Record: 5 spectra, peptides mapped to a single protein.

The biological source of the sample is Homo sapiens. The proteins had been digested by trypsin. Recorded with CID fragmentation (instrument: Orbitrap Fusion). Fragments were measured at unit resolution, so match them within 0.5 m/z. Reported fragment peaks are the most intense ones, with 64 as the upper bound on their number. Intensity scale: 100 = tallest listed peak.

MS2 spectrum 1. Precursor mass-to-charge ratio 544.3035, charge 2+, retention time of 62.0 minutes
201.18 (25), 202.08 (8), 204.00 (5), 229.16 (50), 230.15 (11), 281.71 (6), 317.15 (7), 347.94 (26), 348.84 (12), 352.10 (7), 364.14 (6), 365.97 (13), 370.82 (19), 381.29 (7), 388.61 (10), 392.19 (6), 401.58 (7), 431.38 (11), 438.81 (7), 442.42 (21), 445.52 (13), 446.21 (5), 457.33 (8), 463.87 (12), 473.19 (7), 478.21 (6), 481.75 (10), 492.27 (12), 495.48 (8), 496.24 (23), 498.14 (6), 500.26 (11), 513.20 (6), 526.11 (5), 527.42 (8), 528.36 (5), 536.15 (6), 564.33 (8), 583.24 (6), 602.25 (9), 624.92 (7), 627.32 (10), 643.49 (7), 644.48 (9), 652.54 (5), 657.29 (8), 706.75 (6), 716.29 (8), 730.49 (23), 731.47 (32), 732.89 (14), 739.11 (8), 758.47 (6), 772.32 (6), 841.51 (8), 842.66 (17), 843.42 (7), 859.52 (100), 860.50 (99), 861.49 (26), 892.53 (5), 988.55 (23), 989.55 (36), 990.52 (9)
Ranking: {"VEESVLNLGK": "99%"}
Fragment matches: y3 (317.15) | y4 (431.38) | y6 (643.49) | y7 (730.49) | y7^2 (365.97) | y8 (859.52) | y9 (988.55) | b2 (229.16) | b6 (657.29) | y8-18 (841.51) | a2 (201.18)

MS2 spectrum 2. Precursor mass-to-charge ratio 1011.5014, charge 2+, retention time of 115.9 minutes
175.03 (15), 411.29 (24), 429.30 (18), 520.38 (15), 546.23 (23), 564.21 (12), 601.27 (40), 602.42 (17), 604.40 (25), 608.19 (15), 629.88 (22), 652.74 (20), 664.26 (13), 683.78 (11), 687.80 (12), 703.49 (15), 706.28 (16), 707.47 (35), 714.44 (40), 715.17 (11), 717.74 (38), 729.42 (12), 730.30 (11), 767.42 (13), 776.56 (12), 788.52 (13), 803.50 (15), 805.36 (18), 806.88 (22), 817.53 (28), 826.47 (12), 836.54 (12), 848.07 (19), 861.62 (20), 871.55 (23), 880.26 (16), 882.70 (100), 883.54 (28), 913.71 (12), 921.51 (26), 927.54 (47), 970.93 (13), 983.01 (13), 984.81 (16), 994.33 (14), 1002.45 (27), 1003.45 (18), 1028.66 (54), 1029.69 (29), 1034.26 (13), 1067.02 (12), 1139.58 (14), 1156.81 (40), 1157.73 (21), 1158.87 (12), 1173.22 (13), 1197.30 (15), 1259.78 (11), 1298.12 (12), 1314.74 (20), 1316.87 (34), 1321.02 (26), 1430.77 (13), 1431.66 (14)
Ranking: {"EELGYNC(cam)QTGGVIAEILR": "99%"}
Fragment matches: y1 (175.03) | y5 (601.27) | y6 (714.44) | y9 (927.54) | y10 (1028.66) | y11 (1156.81) | y12 (1316.87) | y13 (1430.77) | y16^2 (882.70) | b4 (429.30) | b6 (706.28) | b8 (994.33) | y11-17 (1139.58) | b4-18 (411.29) | a5 (564.21) | p-18^2 (1002.45) | y5 iso1 (602.42) | y10 iso1 (1029.69) | y11 iso1 (1157.73) | y13 iso1 (1431.66)

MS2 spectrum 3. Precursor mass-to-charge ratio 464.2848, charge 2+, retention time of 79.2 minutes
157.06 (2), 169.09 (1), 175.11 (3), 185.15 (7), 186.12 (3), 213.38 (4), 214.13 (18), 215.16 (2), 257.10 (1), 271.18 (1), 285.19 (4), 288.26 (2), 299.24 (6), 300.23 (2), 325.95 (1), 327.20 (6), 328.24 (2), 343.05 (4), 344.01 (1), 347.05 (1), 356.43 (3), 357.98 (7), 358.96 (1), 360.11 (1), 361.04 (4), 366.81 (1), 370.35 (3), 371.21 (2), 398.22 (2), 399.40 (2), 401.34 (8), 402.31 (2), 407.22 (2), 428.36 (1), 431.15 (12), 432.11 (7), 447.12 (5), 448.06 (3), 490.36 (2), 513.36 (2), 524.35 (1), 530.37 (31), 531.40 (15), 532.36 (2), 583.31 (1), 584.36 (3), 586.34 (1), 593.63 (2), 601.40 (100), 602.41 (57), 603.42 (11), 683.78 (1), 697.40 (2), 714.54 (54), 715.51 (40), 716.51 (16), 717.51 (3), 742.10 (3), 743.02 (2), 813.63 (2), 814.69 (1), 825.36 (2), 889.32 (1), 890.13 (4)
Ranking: {"GGVIAEILR": "99%"}
Fragment matches: y1 (175.11) | y2 (288.26) | y3 (401.34) | y4 (530.37) | y5 (601.40) | y6 (714.54) | b3 (214.13) | b4 (327.20) | b5 (398.22) | y5-17 (584.36) | y6-17 (697.40) | a4 (299.24) | a5 (370.35) | y3 iso1 (402.31) | y4 iso1 (531.40)

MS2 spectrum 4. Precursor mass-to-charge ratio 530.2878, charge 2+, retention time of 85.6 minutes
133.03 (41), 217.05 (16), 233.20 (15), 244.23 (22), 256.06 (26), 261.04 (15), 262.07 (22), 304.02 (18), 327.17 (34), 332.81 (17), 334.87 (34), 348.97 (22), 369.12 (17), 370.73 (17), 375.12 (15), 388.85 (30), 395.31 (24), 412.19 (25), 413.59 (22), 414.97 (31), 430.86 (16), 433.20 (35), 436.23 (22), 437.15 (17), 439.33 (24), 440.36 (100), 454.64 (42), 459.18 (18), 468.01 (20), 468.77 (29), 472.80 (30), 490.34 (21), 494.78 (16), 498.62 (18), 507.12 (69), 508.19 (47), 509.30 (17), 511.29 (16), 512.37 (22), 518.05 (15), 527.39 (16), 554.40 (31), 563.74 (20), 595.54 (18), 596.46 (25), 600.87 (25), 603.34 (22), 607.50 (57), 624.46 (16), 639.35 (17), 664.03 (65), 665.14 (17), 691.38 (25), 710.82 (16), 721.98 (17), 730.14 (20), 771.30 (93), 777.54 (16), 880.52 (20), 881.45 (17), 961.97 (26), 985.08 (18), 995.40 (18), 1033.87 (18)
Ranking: {"LAALALASSEN": "99%"}
Fragment matches: y1 (133.03) | y2 (262.07) | y3 (348.97) | y4 (436.23) | y5 (507.12) | y7 (691.38) | b3 (256.06) | b4 (369.12) | b5 (440.36) | b7 (624.46)

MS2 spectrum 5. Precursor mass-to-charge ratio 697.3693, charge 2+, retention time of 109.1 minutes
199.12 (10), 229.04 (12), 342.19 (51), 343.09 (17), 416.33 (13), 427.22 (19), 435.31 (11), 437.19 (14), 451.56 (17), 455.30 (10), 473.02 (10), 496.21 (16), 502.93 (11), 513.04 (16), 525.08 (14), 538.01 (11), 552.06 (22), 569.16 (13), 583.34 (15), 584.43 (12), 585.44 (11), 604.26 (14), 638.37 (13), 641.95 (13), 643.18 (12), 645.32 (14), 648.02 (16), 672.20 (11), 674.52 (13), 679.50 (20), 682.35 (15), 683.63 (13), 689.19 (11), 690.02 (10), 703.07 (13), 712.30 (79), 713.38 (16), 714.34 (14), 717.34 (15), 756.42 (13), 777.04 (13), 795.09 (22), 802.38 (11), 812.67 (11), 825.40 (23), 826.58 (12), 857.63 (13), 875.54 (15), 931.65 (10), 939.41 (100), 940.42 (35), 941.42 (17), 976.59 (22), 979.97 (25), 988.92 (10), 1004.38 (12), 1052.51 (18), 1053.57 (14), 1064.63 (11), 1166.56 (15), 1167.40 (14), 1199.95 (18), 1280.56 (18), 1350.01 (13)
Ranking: {"IDLINIESFSSR": "99%"}
Fragment matches: y4 (496.21) | y5 (583.34) | y6 (712.30) | y7 (825.40) | y8 (939.41) | y9 (1052.51) | y11 (1280.56) | b2 (229.04) | b3 (342.19) | b4 (455.30) | b5 (569.16) | b6 (682.35) | b4-18 (437.19) | a4 (427.22) | y6 iso1 (713.38) | y7 iso1 (826.58) | y8 iso1 (940.42) | y9 iso1 (1053.57)

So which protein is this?
Nucleolar protein 56 (NOP56, O00567).

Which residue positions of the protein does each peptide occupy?
VEESVLNLGK (32-41), EELGYNCQTGGVIAEILR (106-123), GGVIAEILR (115-123), IDLINIESFSSR (259-270), LAALALASSEN (454-464).

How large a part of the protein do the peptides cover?
Of the 594 residues in the protein, the peptides cover 51, or 9%.